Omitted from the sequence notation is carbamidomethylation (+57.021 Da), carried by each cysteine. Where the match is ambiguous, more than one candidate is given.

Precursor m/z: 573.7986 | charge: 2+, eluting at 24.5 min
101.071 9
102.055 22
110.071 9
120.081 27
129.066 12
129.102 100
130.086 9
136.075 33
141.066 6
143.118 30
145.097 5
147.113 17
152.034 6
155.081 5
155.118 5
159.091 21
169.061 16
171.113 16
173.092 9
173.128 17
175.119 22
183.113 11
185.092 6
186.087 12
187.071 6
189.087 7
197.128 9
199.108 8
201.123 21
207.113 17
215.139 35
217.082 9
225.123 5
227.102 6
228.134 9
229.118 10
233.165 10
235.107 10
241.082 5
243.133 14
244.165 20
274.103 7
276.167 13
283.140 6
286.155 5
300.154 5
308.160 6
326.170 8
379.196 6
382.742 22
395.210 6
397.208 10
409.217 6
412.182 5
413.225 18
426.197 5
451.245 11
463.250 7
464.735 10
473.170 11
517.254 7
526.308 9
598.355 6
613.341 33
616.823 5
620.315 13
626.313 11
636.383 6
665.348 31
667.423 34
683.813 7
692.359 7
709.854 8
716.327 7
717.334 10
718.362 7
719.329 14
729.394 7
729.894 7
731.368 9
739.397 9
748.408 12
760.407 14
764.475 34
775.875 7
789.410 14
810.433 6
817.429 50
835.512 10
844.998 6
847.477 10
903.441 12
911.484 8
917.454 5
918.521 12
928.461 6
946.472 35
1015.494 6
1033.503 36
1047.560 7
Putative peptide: LSEGFSIHTR (secure)
Mods: none
Calculated monoisotopic mass: 1145.5829 Da
Mass error: -0.2 ppm
Explained intensity: 29%
Backbone bonds with an ion: 9 of 9
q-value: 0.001
Source protein: Proteasome subunit beta type-1 (PSMB1, P20618)
Protein positions: 57-66
Interpreted peaks: 102.055 -> immonium E | 110.071 -> immonium H | 120.081 -> immonium F | 173.128 -> a2 | 175.119 -> y1 | 183.113 -> b2-H2O | 201.123 -> b2 | 274.103 -> SEG internal | 276.167 -> y2 | 395.210 -> y3-H2O | 409.217 -> y7++ | 413.225 -> y3 | 464.735 -> y8-H2O++ | 517.254 -> y9++ | 526.308 -> y4 | 613.341 -> y5 | 760.407 -> y6 | 817.429 -> y7 | 928.461 -> y8-H2O | 946.472 -> y8 | 1015.494 -> y9-H2O | 1033.503 -> y9

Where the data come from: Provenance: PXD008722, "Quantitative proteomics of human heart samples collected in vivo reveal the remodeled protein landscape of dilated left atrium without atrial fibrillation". Sample species: Homo sapiens. Sample conditions: material: right atrium biopsy; clinical group: mitral valve regurgitation; fraction: 4. Digest: trypsin. Which instrument and fragmentation? Q Exactive and HCD.